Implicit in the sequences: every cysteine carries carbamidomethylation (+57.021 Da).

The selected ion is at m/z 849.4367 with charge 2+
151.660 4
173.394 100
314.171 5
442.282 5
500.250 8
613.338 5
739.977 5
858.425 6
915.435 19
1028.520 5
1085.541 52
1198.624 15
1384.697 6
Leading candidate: AIEWLGLGWDDGPIR
Confidence: 99%
Modifications: none; Molecular formula: C79H116N20O22; Calculated mass: 1696.8573 Da; Precursor mass error: +0.9 ppm; Share of listed intensity explained: 54%; Protein match: Glutamate--tRNA ligase (gltX, A0A0D8FW12); Organism: Ferrimicrobium acidiphilum; Residues whose order the peaks leave open: A1-E3, W9-D11, G12-R15
Fragment assignments:
1085.541,y10
915.435,y8
1198.624,y11
500.250,b4
1384.697,y12
858.425,y7
1028.520,y9
613.338,b5
314.171,b3
442.282,y4

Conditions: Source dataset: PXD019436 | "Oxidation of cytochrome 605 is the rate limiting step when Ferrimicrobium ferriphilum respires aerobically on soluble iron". Species: Ferrimicrobium acidiphilum DSM 19497. Sample conditions: run type: fraction series; strain: DSM 19497; material: cells; fraction: basic reverse phase fraction 02. Proteins were subjected to digestion with trypsin. Instrument = Orbitrap Fusion; fragmentation = HCD.